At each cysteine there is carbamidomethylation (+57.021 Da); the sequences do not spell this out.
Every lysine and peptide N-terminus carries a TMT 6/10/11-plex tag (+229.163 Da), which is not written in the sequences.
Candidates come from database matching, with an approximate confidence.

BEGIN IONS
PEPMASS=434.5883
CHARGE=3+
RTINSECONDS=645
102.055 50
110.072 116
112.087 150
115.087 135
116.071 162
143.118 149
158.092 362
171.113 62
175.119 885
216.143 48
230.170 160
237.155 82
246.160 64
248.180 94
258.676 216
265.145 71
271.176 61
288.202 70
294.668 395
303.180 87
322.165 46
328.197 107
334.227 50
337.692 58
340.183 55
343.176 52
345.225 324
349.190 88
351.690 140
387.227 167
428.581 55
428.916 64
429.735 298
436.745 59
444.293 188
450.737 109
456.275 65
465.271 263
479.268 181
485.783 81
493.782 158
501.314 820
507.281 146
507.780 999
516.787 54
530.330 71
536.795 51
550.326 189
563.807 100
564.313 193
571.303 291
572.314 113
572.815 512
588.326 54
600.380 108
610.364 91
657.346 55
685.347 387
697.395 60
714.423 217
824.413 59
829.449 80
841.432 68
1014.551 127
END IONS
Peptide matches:
1. SRDNVGVGIR: very high
Modified residues: only the fixed ones | Chemical formula: C51[13C]4H97N18[15N]O17 | Bonds covered: 8 of 9 | Taxon: Gallus gallus | Order taken from the database: S1-R2
Marked peaks: b8^2 = 507.78, y1 = 175.12, y5 = 501.31, b3^2 = 294.67, b4-NH3 = 685.35, y1-NH3 = 158.09, y3 = 345.23, b6^2 = 429.74, b3-NH3 = 571.30, y7 = 714.42, y4 = 444.29, b7^2 = 479.27, whole tag = 230.17, immonium R-NH3 = 112.09, internal GI-CO = 143.12, b4^2 = 351.69, b8 = 1014.55, y6 = 600.38, y3-NH3 = 328.20, b2^2 = 237.16, y8 = 829.45, y2 = 288.20, b6-NH3 = 841.43, b2-NH3 = 456.28, p-NH3^3 = 428.92, internal GI = 171.11, y2-NH3 = 271.18, y7-NH3 = 697.40, p-H2O^3 = 428.58, b3 = 588.33, b4-NH3^2 = 343.18

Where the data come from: The material is from Gallus gallus. Recorded for this sample: strain: specific-pathogen-free chicken; material: bursa of Fabricius; fraction: 8. Cleaved with trypsin. The fragmentation method was HCD, and the measurements were made on Q Exactive Plus.